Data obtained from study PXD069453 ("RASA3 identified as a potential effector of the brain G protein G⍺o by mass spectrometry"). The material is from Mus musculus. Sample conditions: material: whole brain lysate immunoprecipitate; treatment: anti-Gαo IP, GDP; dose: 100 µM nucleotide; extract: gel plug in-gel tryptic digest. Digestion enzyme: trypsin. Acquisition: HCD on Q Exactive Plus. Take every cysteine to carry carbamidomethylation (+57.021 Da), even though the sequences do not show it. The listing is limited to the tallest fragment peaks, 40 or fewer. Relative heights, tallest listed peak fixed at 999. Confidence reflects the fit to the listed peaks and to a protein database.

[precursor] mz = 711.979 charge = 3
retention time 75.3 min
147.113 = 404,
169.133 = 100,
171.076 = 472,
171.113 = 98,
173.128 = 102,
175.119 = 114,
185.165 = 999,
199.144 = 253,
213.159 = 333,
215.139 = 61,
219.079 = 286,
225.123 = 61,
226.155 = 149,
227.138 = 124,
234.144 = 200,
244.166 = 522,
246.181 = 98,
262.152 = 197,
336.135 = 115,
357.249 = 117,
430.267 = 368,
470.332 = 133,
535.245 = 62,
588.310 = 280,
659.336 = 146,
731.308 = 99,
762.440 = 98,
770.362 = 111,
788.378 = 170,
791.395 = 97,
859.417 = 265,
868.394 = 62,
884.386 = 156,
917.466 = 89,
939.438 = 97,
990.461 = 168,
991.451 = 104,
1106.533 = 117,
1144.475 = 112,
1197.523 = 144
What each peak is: y1 (147.113), y2 (234.144), y4 (430.267), y6 (659.336), y7 (788.378), y8 (859.417), y9 (990.461), b2 (171.113), b8 (884.386), b10 (1144.475)
Interpretation: AVSM(ox)HEVNMEMAENDPVSK
Certainty: toss-up
Alternatives: AVSMHEVNM(ox)EMAENDPVSK [toss-up]
Same sequence; the site is what is uncertain.
Observed mass: 2132.915 Da